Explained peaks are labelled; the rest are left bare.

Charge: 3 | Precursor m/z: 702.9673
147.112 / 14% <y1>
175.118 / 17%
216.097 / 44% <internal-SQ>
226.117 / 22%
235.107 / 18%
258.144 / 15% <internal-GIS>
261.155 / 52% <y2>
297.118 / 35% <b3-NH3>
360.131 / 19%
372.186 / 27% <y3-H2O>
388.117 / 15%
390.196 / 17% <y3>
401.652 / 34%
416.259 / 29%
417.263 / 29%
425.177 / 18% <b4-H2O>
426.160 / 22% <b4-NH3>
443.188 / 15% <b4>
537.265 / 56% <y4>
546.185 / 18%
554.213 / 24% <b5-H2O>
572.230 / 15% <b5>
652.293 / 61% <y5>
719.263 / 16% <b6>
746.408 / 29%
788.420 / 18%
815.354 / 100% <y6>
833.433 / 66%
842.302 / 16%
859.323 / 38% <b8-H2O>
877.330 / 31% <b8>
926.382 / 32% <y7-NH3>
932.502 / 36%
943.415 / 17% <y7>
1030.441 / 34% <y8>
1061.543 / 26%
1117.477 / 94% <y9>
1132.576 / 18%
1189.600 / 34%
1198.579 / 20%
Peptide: QGQEEM(+15.99)TGISSQYDFENK
Certainty: 99%
Chemical formula: C87H131N23O36S | Calculated monoisotopic mass: 2105.8848 Da | Error: -2.2 ppm | Share of listed intensity explained: 63% | Bonds covered: 13 of 17 | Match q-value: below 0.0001 | From protein: Uncharacterized protein (MEDL_11222, A0A8S3QT49) | Position in protein: 560-577 | Organism: Mytilus edulis | Observed mass: 2105.880 Da

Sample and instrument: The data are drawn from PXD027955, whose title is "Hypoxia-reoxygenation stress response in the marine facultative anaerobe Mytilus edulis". The biological source of the sample is Mytilus edulis. The sample: material: digestive gland mitochondria; extract: phosphoprotein enrichment; treatment: hypoxia-reoxygenation (10 min anoxia, 15 min reoxygenation). The proteins were cleaved with trypsin. MS instrument: Q Exactive.